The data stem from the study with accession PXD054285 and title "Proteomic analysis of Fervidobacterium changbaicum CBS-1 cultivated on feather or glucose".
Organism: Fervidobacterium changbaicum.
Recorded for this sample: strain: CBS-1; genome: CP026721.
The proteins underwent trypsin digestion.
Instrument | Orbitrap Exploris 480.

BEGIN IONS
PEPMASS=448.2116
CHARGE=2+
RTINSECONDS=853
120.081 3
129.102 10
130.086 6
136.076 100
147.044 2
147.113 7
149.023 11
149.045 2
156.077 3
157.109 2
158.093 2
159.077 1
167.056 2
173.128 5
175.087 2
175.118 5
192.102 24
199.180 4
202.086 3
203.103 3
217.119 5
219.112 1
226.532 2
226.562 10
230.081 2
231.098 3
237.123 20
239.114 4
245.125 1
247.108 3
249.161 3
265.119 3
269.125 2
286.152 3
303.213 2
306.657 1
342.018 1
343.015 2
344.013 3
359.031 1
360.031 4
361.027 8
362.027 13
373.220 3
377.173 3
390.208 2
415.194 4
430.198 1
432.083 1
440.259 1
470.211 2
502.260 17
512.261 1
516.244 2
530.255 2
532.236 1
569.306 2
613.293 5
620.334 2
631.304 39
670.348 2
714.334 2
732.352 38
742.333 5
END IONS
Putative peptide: YTEERPT
Match confidence: almost certain, 98%
Other candidates: -
Mods: none; Formula: C38H58N10O15; Calculated mass: 894.4083 Da; Precursor error: +0.4 ppm; Matched intensity: 57%; Backbone bonds with an ion: 5 of 6; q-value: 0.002; Observed mass: 894.409 Da
Ions assigned: 136.08 immonium Y; 203.10 internal-TE-28; 217.12 y2; 231.10 internal-TE; 237.12 a2; 247.11 b2-18; 265.12 b2; 286.15 internal-ER; 373.22 y3; 415.19 internal-EER; 502.26 y4; 516.24 internal-TEER; 613.29 y5-18; 631.30 y5; 732.35 y6